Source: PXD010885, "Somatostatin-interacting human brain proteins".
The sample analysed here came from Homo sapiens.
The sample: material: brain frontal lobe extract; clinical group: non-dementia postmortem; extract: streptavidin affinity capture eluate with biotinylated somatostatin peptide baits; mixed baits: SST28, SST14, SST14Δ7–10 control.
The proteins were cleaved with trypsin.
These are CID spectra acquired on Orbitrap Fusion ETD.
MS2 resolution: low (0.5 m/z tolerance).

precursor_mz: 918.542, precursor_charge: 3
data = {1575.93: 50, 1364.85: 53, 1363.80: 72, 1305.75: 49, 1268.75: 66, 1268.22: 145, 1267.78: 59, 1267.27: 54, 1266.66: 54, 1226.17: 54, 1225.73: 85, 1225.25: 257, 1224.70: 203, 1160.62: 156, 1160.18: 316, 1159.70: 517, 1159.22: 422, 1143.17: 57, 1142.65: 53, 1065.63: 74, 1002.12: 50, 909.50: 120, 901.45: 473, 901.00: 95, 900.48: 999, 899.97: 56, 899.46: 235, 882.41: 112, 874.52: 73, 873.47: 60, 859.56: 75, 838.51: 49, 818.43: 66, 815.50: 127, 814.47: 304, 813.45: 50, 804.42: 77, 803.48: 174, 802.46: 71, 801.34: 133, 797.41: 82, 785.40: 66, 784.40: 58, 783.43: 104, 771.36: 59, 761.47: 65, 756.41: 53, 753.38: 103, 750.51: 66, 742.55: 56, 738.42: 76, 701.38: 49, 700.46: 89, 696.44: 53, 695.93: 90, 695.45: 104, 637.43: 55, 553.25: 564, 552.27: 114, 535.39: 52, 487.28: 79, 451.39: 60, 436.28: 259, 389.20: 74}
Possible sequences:
1. (+304.21)-MPVIK(+304.21)PDIANWELSVK(+304.21) at M+1 | doubtful, 25%
Ions assigned:
451.39 → y1+
637.43 → y3+
750.51 → y4+
1065.63 → y6+
1363.80 → y9+
1575.93 → y11+
1159.22 → y15++
436.28 → b1+
695.45 → b7++
1002.12 → b12++
1142.65 → b15-H2O++
1364.85 → y9+ M+1